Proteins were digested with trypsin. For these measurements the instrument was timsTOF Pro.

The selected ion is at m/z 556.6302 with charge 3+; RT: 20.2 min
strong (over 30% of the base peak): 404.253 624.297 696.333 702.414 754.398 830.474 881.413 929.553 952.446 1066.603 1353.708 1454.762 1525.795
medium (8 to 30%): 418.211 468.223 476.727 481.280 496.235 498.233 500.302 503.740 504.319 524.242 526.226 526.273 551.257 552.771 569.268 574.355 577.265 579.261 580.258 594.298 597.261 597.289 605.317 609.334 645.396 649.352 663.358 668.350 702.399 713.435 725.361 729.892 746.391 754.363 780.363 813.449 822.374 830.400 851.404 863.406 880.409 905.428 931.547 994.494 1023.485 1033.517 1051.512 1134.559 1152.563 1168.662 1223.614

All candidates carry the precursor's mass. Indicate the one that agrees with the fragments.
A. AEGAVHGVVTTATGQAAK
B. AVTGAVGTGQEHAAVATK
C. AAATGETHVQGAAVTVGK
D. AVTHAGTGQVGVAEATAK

C fits best. Count the b and y ions that match: 0 for A, 0 for B, 11 for C and 1 for D.

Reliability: 99%
Fragment annotation:
m/z 404.253: y4
m/z 503.740: b11-NH3^2
m/z 574.355: y6
m/z 624.297: b14-NH3^2
m/z 645.396: y7
m/z 668.350: y14-H2O^2
m/z 702.414: y8
m/z 754.398: y16-H2O^2
m/z 813.449: y9-NH3
m/z 830.474: y9
m/z 929.553: y10
m/z 1023.485: b11
m/z 1066.603: y11
m/z 1353.708: y14
m/z 1454.762: y15
m/z 1525.795: y16